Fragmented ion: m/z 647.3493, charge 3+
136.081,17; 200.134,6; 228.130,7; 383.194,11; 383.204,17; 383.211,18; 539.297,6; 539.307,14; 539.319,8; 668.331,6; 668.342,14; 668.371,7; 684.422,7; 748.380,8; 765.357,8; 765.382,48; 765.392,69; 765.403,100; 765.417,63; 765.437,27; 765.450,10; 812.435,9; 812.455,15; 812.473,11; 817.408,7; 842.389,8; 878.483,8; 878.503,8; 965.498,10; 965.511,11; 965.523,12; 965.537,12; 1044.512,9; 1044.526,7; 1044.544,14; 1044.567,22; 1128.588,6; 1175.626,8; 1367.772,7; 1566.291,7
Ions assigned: [(228.130, "b2+"), (383.204, "y6++"), (539.307, "y4+"), (668.342, "y5+"), (748.380, "y6-NH3+"), (765.403, "y6+"), (812.455, "b7+"), (878.483, "y7+"), (965.511, "y8+"), (1044.544, "b9-H2O+"), (1128.588, "y9+"), (1175.626, "b10+")]
Interpretation: NLKTLNQYSIPEINHR, 90%
Formula: C85H138N26O26 | Monoisotopic mass: 1939.0276 Da | Error: -0.8 ppm | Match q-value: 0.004 | Protein match: Carbohydrate sulfotransferase 11 (CHST11, Q9NPF2) | Taxon: Homo sapiens | Precursor neutral mass: 1939.026 Da | Residues the ladder does not order: N1-L2, K3-Q7, I13-R16

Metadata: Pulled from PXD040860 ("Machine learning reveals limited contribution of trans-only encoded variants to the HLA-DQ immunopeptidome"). Taxon: Homo sapiens. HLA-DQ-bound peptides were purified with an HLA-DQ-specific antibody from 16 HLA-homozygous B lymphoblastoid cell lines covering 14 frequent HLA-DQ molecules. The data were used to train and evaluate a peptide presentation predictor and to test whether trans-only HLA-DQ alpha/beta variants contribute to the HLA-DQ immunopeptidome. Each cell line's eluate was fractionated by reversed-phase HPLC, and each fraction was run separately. Sample conditions: run type: fraction series; strain: IHW09004; material: HLA-homozygous B lymphoblastoid cells; medium: RPMI with 15% fetal bovine serum and sodium pyruvate; extract: HLA-DQ-bound peptides (SPVL3 antibody affinity eluate); fraction: RP-HPLC fraction 20. Undigested sample; no protease applied. Tandem mass spectra were obtained on TripleTOF 5600.